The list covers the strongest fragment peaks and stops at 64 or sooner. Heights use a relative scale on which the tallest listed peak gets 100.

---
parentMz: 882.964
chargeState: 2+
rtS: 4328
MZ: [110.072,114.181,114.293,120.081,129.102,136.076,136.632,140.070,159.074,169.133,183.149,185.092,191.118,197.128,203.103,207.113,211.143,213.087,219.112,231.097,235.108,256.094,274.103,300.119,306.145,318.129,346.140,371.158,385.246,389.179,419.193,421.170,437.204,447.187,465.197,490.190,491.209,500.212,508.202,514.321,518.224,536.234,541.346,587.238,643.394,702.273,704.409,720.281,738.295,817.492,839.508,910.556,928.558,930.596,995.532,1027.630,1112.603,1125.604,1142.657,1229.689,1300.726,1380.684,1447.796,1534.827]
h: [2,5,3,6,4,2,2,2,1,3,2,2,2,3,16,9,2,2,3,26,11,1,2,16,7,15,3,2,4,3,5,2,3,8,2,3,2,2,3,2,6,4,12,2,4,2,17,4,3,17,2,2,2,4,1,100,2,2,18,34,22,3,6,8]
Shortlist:
1) TESFASDPILYRPVAV, probability 99%
Mods: none | Chemical formula: C81H125N19O25 | Calculated monoisotopic mass: 1763.9094 Da | Matched intensity: 87% | Species: Homo sapiens | Precursor neutral mass: 1763.913 Da
Matched peaks: immonium F 120.081; immonium Y 136.076; PV-CO internal 169.133; PI-CO internal 183.149; FA-CO internal 191.118; PV internal 197.128; a(2)+ 203.103; SF-CO internal 207.113; PI internal 211.143; b(2)-H2O+ 213.087; FA internal 219.112; b(2)+ 231.097; SF internal 235.108; ASD-H2O internal 256.094; ASD internal 274.103; b(3)-H2O+ 300.119; SFA internal 306.145; b(3)+ 318.129; ASDP internal 371.158; y(4)+ 385.246; FASD internal 421.170; a(4)+ 437.204; b(4)-H2O+ 447.187; b(4)+ 465.197; y(9)++ 514.321; b(5)-H2O+ 518.224; b(5)+ 536.234; y(5)+ 541.346; PILYR internal 643.394; y(6)+ 704.409; b(7)-H2O+ 720.281; b(7)+ 738.295; y(7)+ 817.492; y(9)+ 1027.630; y(10)+ 1142.657; y(11)+ 1229.689; y(12)+ 1300.726; b(12)+ 1380.684; y(13)+ 1447.796; y(14)+ 1534.827

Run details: Species in the dataset: Escherichia coli and Homo sapiens. A549 cells infected with Salmonella enterica; MAPP proteasome-peptide isolation, proteasome pull-down and whole-cell extract; trypsin digestion for shotgun; label-free LC-MS/MS on Orbitrap Exploris 480. The sample: strain: A549; material: cells. Proteolytic digestion was not part of the sample preparation. Note that the data were acquired on Orbitrap Exploris 480 with HCD fragmentation.